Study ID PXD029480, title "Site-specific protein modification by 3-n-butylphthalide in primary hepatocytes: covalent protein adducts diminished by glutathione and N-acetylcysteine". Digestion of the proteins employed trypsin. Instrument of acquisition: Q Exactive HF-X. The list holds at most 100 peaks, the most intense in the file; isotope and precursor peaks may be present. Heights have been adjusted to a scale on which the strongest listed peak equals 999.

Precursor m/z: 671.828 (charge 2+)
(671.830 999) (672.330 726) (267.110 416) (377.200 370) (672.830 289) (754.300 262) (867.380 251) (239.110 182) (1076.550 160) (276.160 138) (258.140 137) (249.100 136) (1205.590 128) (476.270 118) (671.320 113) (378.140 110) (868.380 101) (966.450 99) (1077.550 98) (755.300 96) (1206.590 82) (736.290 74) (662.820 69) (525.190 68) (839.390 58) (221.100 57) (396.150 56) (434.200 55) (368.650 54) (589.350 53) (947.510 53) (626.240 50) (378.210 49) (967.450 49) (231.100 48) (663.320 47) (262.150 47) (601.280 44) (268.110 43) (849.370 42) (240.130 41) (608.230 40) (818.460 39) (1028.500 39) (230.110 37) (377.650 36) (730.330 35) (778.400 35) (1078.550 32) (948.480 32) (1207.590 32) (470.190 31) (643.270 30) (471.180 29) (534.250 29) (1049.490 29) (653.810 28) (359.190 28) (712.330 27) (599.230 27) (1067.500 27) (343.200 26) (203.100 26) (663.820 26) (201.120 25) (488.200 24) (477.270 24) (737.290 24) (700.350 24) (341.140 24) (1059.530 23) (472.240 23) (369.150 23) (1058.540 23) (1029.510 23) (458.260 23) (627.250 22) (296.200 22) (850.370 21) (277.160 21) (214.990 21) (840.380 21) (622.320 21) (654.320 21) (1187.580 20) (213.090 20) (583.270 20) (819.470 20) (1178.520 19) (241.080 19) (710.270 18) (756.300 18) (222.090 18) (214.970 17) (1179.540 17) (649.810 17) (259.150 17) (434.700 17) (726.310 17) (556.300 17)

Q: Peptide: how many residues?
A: The peptide has 11 residues.

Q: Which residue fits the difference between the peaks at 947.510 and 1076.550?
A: Subtraction gives 129.040, which matches the residue mass of glutamate (E) (129.043).

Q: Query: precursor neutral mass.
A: Neutral mass = 2 × (m/z − 1.00728) = 1341.641 Da.

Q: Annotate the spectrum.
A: 671.830 parent++, 672.330 parent++ 13C, 267.110 b2, 377.200 y3, 672.830 parent++ 13C2, 754.300 b6, 867.380 b7, 239.110 a2, 1076.550 y9, 276.160 y2, 258.140 y2-H2O, 249.100 b2-H2O, 1205.590 y10, 476.270 y4, 378.140 b3-H2O, 868.380 b7 13C, 966.450 b8, 1077.550 y9 13C, 755.300 b6 13C, 1206.590 y10 13C, 736.290 b6-H2O, 662.820 parent-H2O++, 525.190 b4, 839.390 a7, 396.150 b3, 434.200 b7++, 368.650 b6-H2O++, 589.350 y5, 947.510 y8, 626.240 b5, 967.450 b8 13C, 663.320 parent-H2O++ 13C, 849.370 b7-H2O, 608.230 b5-H2O, 818.460 y7, 377.650 b6++, 1078.550 y9 13C2, 1207.590 y10 13C2, 534.250 b9++, 1049.490 b9-H2O, 359.190 y3-H2O, 1067.500 b9, 663.820 parent-H2O++ 13C2, 488.200 internal-EETQ, 477.270 y4 13C, 737.290 b6-H2O 13C, 1059.530 y9-NH3, 472.240 internal-ETQL, 369.150 b6-H2O++ 13C, 1058.540 y9-H2O, 458.260 y4-H2O, 850.370 b7-H2O 13C, 1187.580 y10-H2O, 819.470 y7 13C, 1178.520 b10-H2O, 756.300 b6 13C2, 434.700 b7++ 13C

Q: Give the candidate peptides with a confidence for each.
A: HEEETQLVTEK, 99%

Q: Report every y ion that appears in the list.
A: y2, y3, y4, y5, y7, y8, y9 and y10.

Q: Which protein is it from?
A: Torsin-1A-interacting protein 2 (Tor1aip2, Q6P752), residues 297 to 307.